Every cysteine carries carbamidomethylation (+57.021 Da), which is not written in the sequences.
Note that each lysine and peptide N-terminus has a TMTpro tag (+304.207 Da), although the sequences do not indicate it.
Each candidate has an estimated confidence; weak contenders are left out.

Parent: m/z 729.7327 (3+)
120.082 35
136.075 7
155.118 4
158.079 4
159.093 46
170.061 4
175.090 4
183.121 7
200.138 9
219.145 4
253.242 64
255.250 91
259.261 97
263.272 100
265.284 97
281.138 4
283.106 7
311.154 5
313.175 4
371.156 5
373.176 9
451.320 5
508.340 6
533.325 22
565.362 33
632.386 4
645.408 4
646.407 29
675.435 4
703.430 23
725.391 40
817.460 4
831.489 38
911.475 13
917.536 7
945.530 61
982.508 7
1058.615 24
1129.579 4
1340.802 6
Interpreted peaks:
- 451.320: y1 +K
- 508.340: y2 +G
- 565.362: y3 +G
- 725.391: y4 +C
- 911.475: y5 +W
- 982.508: y6 +A
- 1129.579: y7 +F
- 533.325: b2 +LD
- 646.407: b3 +L
- 703.430: b4 +G
- 831.489: b5 +Q
- 945.530: b6 +N
- 1058.615: b7 +I
- 675.435: a4
- 917.536: a6
- 120.082: immonium F
- 159.093: immonium W
Top hit: LDLGQNIFAWCGGK, probability 0.99
Chemical formula: C87[13C]14H157N21[15N]4O26S | Calculated mass: 2186.1803 Da | Error: -1.9 ppm | Matched intensity: 42% | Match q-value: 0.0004 | Peptide ends: one end was not made by the enzyme | Order not fixed by the main ion series: L1-D2

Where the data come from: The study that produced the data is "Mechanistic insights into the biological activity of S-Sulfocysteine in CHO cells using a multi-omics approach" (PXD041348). organism=Cricetulus griseus. Sample conditions: run type: fraction series; strain: CHO-K1 GS; material: cells; extract: tryptic peptides, high pH reversed-phase fraction; fraction: fraction 4. Protease for the digest: trypsin. Source instrument: timsTOF Pro.